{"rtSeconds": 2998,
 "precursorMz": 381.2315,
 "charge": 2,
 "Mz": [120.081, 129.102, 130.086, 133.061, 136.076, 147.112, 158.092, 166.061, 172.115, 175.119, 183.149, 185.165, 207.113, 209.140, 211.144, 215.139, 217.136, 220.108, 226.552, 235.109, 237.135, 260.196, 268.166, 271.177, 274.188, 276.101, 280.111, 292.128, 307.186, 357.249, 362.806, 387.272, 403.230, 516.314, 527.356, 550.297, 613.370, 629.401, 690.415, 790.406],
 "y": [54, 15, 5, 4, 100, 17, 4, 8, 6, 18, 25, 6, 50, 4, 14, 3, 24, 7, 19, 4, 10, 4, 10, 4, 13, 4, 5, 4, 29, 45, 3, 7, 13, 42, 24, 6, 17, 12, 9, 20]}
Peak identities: 147.112 = y1 +K; 260.196 = y2 +I; 357.249 = y3 +P; 527.356 = y5 +GL; 690.415 = y6 +Y; 235.109 = b2 +AY; 292.128 = b3 +G; 129.102 = y1-H2O; 130.086 = y1-NH3; 207.113 = a2; 268.166 = GLP internal; 136.076 = imm(Y)
Call: AYGLPIK
Posterior probability: 0.99
PTMs: none; Elemental formula: C37H60N8O9; Calculated monoisotopic mass: 760.4483 Da; Precursor error: +0.2 ppm; Bond coverage: 6 of 6; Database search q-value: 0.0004; Species: Fervidobacterium changbaicum; Stretches of unproven order: none

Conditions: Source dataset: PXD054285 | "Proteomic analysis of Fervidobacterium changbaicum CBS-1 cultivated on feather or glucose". Taxon: Fervidobacterium changbaicum. Sample details: strain: CBS-1; genome: CP026721. Peptides were generated by digestion with trypsin. The experiment used Orbitrap Exploris 480 as its mass spectrometer.